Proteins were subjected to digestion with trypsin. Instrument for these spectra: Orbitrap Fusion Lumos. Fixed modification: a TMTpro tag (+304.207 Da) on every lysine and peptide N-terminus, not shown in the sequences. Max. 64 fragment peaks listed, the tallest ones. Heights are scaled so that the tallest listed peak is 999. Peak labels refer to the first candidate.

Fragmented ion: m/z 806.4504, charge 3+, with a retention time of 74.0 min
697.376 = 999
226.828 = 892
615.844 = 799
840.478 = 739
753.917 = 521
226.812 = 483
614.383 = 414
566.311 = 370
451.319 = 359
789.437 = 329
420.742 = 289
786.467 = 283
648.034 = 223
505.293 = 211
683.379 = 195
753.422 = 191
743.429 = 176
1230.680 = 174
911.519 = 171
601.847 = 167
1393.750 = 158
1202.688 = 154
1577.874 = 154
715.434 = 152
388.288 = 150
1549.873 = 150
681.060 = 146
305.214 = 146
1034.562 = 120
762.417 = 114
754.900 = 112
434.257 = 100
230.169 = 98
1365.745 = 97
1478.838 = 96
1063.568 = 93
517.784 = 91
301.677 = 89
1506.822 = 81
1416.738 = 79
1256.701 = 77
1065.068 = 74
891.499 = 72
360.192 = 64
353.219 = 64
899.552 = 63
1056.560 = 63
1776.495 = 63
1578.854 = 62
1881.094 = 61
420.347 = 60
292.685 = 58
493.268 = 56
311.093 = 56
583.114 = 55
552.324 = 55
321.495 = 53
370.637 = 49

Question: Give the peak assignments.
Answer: 451.319 (y1); 614.383 (y2); 743.429 (y3); 840.478 (y4); 420.742 (y4^2); 911.519 (y5); 1034.562 (b6); 517.784 (b6^2); 566.311 (b7^2); 1230.680 (b8); 615.844 (b8^2); 1393.750 (b9); 697.376 (b9^2); 1506.822 (b10); 753.917 (b10^2); 1577.874 (b11); 789.437 (b11^2); 1202.688 (a8); 1365.745 (a9); 1478.838 (a10); 1549.873 (a11); 360.192 (internal PVY); 305.214 (cleaved tag)

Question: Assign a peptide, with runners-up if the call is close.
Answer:
1. MREEIAPVYLAPEYK, probability 0.99

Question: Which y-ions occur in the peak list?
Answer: y1, y2, y3, y4 and y5.